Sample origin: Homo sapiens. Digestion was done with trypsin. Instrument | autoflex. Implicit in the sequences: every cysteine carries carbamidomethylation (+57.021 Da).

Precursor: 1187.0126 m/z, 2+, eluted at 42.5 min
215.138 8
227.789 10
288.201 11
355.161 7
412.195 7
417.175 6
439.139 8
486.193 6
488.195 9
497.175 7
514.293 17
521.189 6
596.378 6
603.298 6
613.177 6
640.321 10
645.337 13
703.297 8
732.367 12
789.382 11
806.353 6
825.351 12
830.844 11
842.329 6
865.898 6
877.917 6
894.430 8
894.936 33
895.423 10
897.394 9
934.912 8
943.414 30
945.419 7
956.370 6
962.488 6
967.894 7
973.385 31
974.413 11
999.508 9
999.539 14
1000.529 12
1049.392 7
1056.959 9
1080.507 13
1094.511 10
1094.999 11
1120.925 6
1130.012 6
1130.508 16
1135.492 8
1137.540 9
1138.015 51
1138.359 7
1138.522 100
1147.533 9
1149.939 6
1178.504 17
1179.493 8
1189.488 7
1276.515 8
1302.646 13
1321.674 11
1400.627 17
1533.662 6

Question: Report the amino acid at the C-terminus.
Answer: Arginine, symbol R.

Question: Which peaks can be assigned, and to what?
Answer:
y2 288.201
b3-H2O 355.161
b4 488.195
y4 514.293
y11-H3PO4++ 603.298
y5 645.337
y6 732.367
y7 789.382
y16-H3PO4++ 894.430
y16-NH3++ 934.912
y16++ 943.414
b8-NH3 956.370
b8 973.385
y19-H3PO4++ 1080.507
parent-H3PO4++ 1138.015
parent-H3PO4++ isotope 1138.522
parent-NH3++ 1178.504
b10-H2O 1189.488
b11-H3PO4 1276.515
y12-H3PO4 1302.646
y12 1400.627

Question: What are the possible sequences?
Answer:
1. DKEDPQEMPHS[Phospho]PLGSMPEIR, probability 0.99

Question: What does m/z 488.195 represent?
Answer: The peak at m/z 488.195 is assigned to b4, which represents the first 4 residues (DKED), charge 1+.

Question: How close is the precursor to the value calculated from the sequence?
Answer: Computed m/z 1187.0162, giving -3.0 ppm error.

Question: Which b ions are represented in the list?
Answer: b4 and b8.